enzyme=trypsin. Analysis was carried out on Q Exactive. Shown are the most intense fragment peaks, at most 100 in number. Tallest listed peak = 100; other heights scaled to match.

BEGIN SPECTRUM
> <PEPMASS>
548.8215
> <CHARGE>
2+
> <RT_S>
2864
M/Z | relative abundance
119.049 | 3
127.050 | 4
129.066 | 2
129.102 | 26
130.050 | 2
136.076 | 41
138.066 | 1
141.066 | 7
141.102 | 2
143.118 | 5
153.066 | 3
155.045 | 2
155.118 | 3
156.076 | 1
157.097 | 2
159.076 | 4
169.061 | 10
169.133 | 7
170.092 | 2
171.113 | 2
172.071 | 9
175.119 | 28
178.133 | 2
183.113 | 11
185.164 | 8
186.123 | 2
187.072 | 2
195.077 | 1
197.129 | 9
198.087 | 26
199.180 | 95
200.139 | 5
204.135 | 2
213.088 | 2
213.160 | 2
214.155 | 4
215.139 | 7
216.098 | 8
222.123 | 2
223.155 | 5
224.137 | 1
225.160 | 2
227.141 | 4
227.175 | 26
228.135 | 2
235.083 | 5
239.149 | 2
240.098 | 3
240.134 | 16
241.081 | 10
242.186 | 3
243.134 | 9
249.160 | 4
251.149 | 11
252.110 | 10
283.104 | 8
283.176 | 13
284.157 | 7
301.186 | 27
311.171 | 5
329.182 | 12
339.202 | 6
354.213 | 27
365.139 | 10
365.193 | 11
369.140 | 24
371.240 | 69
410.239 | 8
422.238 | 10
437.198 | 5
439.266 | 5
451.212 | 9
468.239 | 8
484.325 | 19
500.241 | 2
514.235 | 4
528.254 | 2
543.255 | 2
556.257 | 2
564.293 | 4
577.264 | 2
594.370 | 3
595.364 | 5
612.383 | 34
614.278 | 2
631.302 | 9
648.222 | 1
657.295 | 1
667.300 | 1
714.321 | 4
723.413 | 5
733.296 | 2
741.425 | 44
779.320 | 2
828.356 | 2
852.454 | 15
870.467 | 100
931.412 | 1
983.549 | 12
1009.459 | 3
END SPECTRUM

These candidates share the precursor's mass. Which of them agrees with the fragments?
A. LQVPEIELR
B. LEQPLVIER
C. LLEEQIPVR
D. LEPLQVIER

Candidate C. A count of matched b and y ions gives 2 for A, 4 for B, 8 for C and 3 for D.

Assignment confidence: 99%
Fragment assignments: 169.133 = internal PV-CO, 175.119 = y1, 197.129 = internal PV, 199.180 = a2, 215.139 = internal LE-CO, 227.175 = b2, 243.134 = internal LE, 339.202 = internal QIP, 354.213 = y3-NH3, 371.240 = y3, 484.325 = y4, 612.383 = y5, 723.413 = y6-H2O, 741.425 = y6, 852.454 = y7-H2O, 870.467 = y7, 983.549 = y8